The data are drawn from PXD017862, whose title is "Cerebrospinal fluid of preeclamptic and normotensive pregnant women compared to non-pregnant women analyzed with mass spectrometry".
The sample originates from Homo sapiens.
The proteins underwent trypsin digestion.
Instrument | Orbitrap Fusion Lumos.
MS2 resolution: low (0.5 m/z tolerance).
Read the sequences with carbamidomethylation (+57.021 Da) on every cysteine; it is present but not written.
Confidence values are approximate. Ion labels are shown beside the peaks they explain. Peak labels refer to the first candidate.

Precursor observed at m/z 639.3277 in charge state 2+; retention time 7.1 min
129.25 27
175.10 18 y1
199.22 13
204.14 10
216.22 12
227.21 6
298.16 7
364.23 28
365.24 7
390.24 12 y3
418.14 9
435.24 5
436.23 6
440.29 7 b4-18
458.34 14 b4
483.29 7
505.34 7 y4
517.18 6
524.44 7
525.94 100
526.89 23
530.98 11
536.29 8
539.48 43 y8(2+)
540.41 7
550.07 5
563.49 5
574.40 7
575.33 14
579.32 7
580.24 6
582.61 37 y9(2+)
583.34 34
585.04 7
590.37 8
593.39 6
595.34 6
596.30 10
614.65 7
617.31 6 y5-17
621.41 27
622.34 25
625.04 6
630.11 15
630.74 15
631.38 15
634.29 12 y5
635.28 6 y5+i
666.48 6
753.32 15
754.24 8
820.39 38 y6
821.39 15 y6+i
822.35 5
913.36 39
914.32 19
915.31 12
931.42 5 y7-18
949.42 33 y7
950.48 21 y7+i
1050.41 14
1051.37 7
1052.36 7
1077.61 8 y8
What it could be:
1. LSKEWEDSKR, probability 0.99
Calculated monoisotopic mass: 1276.6412 Da
Mass error: -0.2 ppm
Matched intensity: 30%
Backbone bonds with an ion: 8 of 9
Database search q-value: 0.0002
From protein: Chromogranin-A (CHGA, P10645)
Protein positions: 332-341
Taxon: Homo sapiens
Observed mass: 1276.641 Da
Order not fixed by the main ion series: S8-K9